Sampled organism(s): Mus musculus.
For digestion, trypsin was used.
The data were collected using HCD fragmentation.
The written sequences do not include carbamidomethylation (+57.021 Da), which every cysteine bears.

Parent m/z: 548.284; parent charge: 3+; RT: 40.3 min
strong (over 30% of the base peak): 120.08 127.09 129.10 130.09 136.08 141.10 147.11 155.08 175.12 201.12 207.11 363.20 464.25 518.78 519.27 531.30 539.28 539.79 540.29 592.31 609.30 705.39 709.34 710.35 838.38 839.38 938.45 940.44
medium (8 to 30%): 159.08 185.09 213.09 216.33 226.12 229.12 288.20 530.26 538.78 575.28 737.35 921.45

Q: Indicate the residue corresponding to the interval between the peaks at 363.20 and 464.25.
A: Observed 101.05, residue mass 101.05, matched to threonine (T).

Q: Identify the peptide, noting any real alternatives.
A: {"KEHDVLSELQTSTR": "99%"}

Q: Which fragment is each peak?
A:
y1: 175.12
y3: 363.20
y4: 464.25
y5-NH3: 575.28
y5: 592.31
b5: 609.30
y6: 705.39
y8: 921.45
b8: 938.45

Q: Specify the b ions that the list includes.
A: b5 and b8.

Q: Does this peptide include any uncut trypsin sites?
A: The count is 1, after K1.

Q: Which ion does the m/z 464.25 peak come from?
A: m/z 464.25 is assigned as y4, that is, the last 4 residues (TSTR), charge 1+.

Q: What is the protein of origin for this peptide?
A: Protein mono-ADP-ribosyltransferase PARP9 (Parp9, Q8CAS9), residues 565 to 578.